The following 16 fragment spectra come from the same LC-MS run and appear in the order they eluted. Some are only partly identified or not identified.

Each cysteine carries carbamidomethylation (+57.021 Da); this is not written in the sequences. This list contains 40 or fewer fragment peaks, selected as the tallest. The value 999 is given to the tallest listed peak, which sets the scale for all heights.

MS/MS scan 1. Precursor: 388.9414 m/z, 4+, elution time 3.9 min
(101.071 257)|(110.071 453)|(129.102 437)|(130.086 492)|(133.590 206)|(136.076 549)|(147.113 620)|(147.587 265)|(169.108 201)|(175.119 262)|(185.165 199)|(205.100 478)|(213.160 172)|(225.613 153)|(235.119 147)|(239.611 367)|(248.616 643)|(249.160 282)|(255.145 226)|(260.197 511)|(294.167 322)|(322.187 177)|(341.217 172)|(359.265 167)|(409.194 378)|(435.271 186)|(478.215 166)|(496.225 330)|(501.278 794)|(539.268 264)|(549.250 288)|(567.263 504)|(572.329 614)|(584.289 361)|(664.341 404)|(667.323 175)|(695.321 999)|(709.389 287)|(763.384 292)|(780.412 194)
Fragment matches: none made
Ranking: no reliable match

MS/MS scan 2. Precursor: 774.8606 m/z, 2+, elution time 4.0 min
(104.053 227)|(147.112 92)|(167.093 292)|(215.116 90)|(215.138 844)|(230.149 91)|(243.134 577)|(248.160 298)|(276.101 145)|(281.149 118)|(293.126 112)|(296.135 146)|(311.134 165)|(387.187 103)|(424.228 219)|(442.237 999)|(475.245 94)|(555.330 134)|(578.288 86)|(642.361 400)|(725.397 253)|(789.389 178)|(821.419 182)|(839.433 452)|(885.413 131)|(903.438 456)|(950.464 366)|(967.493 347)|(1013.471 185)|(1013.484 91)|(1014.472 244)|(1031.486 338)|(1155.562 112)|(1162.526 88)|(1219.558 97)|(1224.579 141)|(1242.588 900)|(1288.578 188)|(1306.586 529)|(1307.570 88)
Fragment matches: none made
Ranking: no reliable match

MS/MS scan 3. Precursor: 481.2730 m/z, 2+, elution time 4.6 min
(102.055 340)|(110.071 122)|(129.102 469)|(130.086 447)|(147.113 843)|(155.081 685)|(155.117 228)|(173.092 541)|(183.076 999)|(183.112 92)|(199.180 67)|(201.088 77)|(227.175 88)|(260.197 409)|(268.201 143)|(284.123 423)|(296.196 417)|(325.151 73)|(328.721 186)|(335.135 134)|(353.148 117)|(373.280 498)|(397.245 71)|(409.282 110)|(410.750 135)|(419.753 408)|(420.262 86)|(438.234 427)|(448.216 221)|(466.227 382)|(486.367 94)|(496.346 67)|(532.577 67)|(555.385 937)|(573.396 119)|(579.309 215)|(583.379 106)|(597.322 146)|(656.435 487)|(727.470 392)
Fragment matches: none made
Ranking: not identified

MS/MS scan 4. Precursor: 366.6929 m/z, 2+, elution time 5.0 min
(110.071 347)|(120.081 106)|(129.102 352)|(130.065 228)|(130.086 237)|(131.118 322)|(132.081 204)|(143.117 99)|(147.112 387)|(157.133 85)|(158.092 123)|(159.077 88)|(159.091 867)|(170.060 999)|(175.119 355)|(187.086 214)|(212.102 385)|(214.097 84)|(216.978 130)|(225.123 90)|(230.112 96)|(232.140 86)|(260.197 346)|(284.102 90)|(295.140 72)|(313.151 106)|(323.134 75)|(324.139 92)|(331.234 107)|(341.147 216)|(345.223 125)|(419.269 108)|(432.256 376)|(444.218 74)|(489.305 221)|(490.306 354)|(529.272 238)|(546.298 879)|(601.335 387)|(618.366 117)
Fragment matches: 175.119 -> y1 +R | 232.140 -> y2 +G | 345.223 -> y3 +L | 432.256 -> y4 +S | 546.298 -> y6 +GG | 158.092 -> y1-NH3 | 529.272 -> y6-NH3 | 159.091 -> immonium W
Ranking:
  WGGSLGR (prob. 0.90)
Mods: none
Calculated mass: 731.3715 Da
Intensity explained: 31%

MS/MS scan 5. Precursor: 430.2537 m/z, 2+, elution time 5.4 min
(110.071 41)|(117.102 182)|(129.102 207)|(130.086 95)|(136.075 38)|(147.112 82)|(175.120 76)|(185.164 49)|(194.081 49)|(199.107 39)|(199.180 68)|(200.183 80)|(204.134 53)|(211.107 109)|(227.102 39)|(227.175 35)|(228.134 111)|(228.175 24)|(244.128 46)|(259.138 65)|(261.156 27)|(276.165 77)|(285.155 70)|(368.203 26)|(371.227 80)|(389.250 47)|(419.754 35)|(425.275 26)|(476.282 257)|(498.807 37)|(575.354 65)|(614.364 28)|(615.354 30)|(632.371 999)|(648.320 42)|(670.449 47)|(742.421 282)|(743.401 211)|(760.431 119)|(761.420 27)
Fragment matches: 175.120 -> y1 +R | 276.165 -> y2 +T | 389.250 -> y3 +I | 476.282 -> y4 +S | 575.354 -> y5 +V | 632.371 -> y6 +G | 760.431 -> y7 +Q | 228.134 -> b2 +VQ | 285.155 -> b3 +G | 259.138 -> y2-NH3 | 614.364 -> y6-H2O | 742.421 -> y7-H2O | 743.401 -> y7-NH3 | 211.107 -> b2-NH3 | 244.128 -> internal GVS
Ranking:
  VQGVSITR (prob. 0.99)
Mods: none
Calculated mass: 858.4923 Da
Intensity explained: 64%

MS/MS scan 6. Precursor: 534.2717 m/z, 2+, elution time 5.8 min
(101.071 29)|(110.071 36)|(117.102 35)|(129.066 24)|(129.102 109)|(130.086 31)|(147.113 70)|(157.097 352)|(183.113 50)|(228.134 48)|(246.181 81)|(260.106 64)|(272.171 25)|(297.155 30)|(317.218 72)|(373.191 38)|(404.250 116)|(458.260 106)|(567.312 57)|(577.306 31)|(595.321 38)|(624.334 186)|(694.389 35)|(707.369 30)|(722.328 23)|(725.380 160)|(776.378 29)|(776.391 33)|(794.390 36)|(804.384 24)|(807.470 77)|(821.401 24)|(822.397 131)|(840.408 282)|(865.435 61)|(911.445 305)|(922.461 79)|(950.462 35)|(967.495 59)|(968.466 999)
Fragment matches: none made
Ranking: none found

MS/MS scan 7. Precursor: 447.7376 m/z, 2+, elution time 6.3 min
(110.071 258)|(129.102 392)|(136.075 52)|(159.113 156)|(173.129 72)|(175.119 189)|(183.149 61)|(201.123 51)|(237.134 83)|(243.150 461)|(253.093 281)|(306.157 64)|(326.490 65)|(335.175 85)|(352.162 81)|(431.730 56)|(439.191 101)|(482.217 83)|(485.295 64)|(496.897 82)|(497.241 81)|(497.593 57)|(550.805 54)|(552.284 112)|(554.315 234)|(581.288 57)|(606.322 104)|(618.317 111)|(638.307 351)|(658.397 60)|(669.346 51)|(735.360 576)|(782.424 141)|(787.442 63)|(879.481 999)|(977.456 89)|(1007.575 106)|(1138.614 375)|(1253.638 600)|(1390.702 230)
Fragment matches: none made
Ranking: unidentified

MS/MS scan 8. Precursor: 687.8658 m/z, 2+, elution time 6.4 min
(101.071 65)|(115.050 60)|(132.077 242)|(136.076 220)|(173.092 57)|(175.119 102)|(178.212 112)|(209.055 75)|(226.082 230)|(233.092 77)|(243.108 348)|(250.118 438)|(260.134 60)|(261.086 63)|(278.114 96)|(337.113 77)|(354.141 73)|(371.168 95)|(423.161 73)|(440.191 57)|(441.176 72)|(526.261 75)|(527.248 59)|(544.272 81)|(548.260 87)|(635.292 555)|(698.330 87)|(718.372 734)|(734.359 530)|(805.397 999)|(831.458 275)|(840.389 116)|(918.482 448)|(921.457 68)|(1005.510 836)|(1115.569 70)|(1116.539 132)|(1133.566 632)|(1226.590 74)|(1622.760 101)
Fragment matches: none made
Ranking: no reliable match

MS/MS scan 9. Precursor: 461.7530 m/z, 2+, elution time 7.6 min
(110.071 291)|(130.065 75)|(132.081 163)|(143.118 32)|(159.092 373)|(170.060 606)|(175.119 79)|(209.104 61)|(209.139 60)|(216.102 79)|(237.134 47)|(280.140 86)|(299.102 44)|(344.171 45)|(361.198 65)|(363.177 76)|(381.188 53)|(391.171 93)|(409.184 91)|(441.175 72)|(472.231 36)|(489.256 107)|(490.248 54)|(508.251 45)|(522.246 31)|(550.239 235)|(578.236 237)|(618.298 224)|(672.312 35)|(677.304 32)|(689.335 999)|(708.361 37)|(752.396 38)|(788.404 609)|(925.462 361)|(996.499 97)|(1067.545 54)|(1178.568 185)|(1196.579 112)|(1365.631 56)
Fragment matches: 175.119 -> y1 +R | 708.361 -> y5 | 472.231 -> b4
Ranking:
  TLQEIYR (prob. 0.65)

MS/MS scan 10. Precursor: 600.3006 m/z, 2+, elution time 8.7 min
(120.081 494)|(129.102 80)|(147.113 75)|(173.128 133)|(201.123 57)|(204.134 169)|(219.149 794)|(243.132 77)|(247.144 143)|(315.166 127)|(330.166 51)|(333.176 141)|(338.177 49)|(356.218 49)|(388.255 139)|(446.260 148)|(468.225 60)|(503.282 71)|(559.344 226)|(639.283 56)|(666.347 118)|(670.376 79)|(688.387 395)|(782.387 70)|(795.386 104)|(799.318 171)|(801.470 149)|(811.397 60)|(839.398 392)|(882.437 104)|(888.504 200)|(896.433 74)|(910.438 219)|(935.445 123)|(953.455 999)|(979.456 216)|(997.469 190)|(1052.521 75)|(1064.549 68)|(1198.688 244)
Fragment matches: none made
Ranking: no confident match

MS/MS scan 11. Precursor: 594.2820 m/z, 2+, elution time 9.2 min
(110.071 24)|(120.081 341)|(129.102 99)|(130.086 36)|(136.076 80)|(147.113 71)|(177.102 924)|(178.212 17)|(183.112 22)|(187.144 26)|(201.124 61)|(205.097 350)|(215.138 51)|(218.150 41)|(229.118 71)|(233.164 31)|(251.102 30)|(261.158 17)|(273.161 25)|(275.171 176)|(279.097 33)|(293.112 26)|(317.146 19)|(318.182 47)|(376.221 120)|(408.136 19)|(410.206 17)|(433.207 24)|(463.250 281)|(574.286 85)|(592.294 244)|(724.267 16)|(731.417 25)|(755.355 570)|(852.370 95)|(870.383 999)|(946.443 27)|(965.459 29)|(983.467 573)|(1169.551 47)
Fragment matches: none made
Ranking: unassigned

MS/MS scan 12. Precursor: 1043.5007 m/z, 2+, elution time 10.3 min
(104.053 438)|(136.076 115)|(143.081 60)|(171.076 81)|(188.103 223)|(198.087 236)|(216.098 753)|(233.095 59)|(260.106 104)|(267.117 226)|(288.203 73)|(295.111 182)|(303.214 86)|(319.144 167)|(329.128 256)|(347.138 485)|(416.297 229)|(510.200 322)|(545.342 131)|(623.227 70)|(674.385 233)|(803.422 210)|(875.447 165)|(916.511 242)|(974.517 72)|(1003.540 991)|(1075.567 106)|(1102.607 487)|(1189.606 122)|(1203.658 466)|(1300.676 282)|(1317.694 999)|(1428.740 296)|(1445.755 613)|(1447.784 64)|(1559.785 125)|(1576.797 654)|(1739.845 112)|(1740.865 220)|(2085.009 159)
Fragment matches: 303.214 -> y2 +RK | 416.297 -> y3 +L | 545.342 -> y4 +E | 674.385 -> y5 +E | 803.422 -> y6 +E | 916.511 -> y7 +L | 1003.540 -> y8 +S | 1102.607 -> y9 +V | 1203.658 -> y10 +T | 1317.694 -> y11 +N | 1445.755 -> y12 +Q | 1576.797 -> y13 +M | 1739.845 -> y14 +Y | 216.098 -> b2 +NT | 347.138 -> b3 +M | 510.200 -> b4 +Y | 1300.676 -> y11-NH3 | 1428.740 -> y12-NH3 | 1559.785 -> y13-NH3 | 198.087 -> b2-H2O | 329.128 -> b3-H2O | 623.227 -> b5-H2O | 188.103 -> a2 | 319.144 -> a3 | 233.095 -> internal TM | 260.106 -> internal MQ | 267.117 -> internal MY-CO | 295.111 -> internal MY | 104.053 -> immonium M | 136.076 -> immonium Y
Ranking:
  NTMYMQNTVSLEEELRK (prob. 0.99)
Mods: none
Calculated mass: 2084.9871 Da
Intensity explained: 90%

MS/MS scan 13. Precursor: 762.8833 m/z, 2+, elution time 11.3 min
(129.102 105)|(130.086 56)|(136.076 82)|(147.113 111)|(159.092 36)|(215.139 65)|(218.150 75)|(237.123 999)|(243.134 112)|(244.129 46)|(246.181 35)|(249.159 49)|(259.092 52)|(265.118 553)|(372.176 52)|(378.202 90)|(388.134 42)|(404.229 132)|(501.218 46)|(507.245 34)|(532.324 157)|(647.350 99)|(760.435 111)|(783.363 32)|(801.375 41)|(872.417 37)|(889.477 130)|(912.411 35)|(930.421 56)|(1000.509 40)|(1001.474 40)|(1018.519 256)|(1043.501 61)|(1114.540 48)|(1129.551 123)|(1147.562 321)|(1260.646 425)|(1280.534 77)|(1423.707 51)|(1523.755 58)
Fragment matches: 147.113 -> y1 +K | 218.150 -> y2 +A | 404.229 -> y3 +W | 532.324 -> y4 +K | 647.350 -> y5 +D | 760.435 -> y6 +L | 889.477 -> y7 +E | 1018.519 -> y8 +E | 1147.562 -> y9 +E | 1260.646 -> y10 +L | 1423.707 -> y11 +Y | 265.118 -> b2 +TY | 378.202 -> b3 +L | 507.245 -> b4 +E | 129.102 -> y1-H2O | 130.086 -> y1-NH3 | 1000.509 -> y8-H2O | 1129.551 -> y9-H2O | 237.123 -> a2 | 215.139 -> internal LE-CO | 243.134 -> internal LE | 244.129 -> internal DK | 259.092 -> internal EE | 372.176 -> internal LEE | 388.134 -> internal EEE | 501.218 -> internal LEEE | 136.076 -> immonium Y | 159.092 -> immonium W
Ranking:
  TYLEEELDKWAK (prob. 0.99)
Mods: none
Calculated mass: 1523.7508 Da
Intensity explained: 89%

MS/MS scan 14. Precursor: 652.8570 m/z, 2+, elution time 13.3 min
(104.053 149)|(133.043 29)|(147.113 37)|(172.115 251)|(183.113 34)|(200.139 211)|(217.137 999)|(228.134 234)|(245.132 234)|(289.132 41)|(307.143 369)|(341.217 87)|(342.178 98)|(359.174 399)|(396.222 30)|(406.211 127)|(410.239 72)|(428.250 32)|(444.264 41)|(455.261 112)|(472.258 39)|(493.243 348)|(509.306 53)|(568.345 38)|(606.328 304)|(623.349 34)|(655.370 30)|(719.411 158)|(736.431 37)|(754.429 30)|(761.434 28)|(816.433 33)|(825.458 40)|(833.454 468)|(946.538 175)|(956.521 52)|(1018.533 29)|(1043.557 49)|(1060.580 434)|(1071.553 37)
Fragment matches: 147.113 -> y1 +K | 307.143 -> y2 +C | 406.211 -> y3 +V | 493.243 -> y4 +S | 606.328 -> y5 +L | 719.411 -> y6 +I | 833.454 -> y7 +N | 946.538 -> y8 +I | 1060.580 -> y9 +N | 245.132 -> b2 +MI | 359.174 -> b3 +N | 472.258 -> b4 +I | 289.132 -> y2-H2O | 816.433 -> y7-NH3 | 1043.557 -> y9-NH3 | 217.137 -> a2 | 444.264 -> a4 | 200.139 -> internal IN-CO | 228.134 -> internal IN | 341.217 -> internal INI | 342.178 -> internal NIN | 428.250 -> internal NILS | 455.261 -> internal ININ | 104.053 -> immonium M | 133.043 -> immonium C(cam)
Ranking:
  MININILSVCK (prob. 0.99)
Mods: only the fixed ones
Calculated mass: 1303.6992 Da
Intensity explained: 87%

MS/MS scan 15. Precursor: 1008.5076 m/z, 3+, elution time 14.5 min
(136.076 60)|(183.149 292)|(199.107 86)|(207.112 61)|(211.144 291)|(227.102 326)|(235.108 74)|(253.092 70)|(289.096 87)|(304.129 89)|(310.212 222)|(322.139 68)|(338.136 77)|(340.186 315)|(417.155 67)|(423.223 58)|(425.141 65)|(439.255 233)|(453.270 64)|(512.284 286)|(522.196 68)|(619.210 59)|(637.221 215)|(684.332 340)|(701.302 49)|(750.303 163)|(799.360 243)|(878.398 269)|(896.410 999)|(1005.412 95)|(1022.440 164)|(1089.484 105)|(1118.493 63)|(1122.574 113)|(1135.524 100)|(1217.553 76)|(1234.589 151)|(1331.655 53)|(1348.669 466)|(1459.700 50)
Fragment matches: none made
Ranking: no reliable match

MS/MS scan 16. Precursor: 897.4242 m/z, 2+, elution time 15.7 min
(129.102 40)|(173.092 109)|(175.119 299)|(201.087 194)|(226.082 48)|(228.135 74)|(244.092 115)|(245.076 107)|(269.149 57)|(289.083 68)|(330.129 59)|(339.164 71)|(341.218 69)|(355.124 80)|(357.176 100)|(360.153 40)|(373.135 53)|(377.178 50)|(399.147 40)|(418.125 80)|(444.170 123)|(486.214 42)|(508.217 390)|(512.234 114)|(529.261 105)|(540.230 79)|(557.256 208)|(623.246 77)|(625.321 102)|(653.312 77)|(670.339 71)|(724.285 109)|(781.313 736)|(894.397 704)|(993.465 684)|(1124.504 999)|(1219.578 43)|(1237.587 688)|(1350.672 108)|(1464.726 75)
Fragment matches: 175.119 -> y1 +R | 377.178 -> y3 +SD | 508.217 -> y4 +M | 623.246 -> y5 +D | 724.285 -> y6 +T | 781.313 -> y7 +G | 894.397 -> y8 +L | 993.465 -> y9 +V | 1124.504 -> y10 +M | 1237.587 -> y11 +L | 1350.672 -> y12 +L | 1464.726 -> y13 +N | 201.087 -> b2 +AE | 330.129 -> b3 +E | 444.170 -> b4 +N | 557.256 -> b5 +L | 670.339 -> b6 +L | 360.153 -> y3-NH3 | 1219.578 -> y11-H2O | 540.230 -> b5-NH3 | 653.312 -> b6-NH3 | 173.092 -> a2 | 529.261 -> a5 | 226.082 -> internal EN-H2O | 228.135 -> internal NL | 244.092 -> internal EN | 339.164 -> internal ENL-H2O | 341.218 -> internal NLL | 355.124 -> internal EEN-H2O | 357.176 -> internal ENL | 373.135 -> internal EEN
Ranking:
  AEENLLMVLGTDMSDR (prob. 0.99)
Mods: none
Calculated mass: 1792.8335 Da
Intensity explained: 91%

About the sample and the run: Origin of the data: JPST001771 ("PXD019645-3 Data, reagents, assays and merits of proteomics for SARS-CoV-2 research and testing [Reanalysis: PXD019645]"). Sample details: material: cells. The digesting enzyme was trypsin. The mass spectrometer was Orbitrap Fusion Lumos.